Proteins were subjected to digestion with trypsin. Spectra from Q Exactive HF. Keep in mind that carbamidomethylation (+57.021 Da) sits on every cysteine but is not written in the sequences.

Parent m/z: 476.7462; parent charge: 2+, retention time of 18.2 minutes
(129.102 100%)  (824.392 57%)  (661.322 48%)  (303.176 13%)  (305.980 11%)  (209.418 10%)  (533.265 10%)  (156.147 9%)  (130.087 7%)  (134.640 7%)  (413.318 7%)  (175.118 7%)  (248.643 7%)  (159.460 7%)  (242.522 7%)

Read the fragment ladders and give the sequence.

With a charge of 2+, the precursor at m/z 476.7462 amounts to 951.478 Da as a neutral molecule.

y series, read from the C-terminus, beginning at water plus a proton (19.018):
y1 175.118: +156.100 = R
y2 303.176: +128.058 = Q
y4 533.265: +230.089 = a gap that fits E + T, or M + V (order open)
y5 661.322: +128.057 = Q
y6 824.392: +163.070 = Y
Intact peptide (MH+) less the final y ion: 128.09 = K

These singly charged ions give only part of the sequence: KYQ<230.089>QR.

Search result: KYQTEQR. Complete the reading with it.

230.089: TE, 230.090 by calculation
Its calculated mass is 951.477 Da, and the precursor gives 951.478.

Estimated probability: 99%
Identified fragments:
175.118 → y1
303.176 → y2
533.265 → y4
661.322 → y5
824.392 → y6